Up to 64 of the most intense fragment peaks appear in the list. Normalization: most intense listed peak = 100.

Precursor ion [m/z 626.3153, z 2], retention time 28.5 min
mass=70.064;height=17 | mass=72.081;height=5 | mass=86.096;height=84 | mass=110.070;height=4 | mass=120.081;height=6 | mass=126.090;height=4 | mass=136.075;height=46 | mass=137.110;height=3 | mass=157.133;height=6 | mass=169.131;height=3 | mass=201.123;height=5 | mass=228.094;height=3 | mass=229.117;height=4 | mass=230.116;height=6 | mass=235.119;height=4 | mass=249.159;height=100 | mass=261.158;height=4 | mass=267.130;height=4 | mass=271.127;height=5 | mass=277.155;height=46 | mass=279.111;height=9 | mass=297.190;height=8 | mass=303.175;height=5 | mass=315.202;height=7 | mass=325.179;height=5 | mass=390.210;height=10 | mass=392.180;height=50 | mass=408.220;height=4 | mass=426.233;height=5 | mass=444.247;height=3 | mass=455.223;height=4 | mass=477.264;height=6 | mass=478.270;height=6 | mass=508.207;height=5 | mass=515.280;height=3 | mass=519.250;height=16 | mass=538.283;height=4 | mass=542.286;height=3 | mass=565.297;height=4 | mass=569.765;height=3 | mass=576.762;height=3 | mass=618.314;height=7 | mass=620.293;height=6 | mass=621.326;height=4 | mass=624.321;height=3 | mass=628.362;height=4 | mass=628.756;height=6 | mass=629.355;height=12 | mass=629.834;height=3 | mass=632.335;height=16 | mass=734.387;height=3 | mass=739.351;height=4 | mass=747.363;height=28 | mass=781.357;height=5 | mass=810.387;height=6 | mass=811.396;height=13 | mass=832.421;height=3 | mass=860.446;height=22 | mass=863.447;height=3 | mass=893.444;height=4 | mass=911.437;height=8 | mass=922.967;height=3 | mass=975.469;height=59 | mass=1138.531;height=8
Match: LYDLDIESGAR
Match probability: 0.99
Alternative assignments: none
Modified residues: none; Calculated mass: 1250.6143 Da; Error: +1.4 ppm; Share of listed intensity explained: 68%; Bond coverage: 8 of 10; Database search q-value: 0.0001; Source protein: Ribonuclease E (rne, A0A7L9G986); Location: 24-34; Protein's organism: Pseudomonas taiwanensis; Precursor neutral mass: 1250.616 Da; Order taken from the database: G9-R11
Peak annotations: 86.10 = immonium L/I, 136.08 = immonium Y, 201.12 = internal DL-CO, 229.12 = internal DL, 249.16 = a2+, 277.16 = b2+, 303.18 = y3+, 390.21 = y4+, 392.18 = b3+, 519.25 = y5+, 569.77 = y10++, 620.29 = b5+, 632.34 = y6+, 747.36 = y7+, 860.45 = y8+, 975.47 = y9+, 1138.53 = y10+

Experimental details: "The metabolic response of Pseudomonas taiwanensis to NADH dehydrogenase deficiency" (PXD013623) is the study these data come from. Sample organism: Pseudomonas taiwanensis. Digestion of the proteins employed trypsin. Spectra were acquired on 6550 iFunnel Q-TOF LC/MS.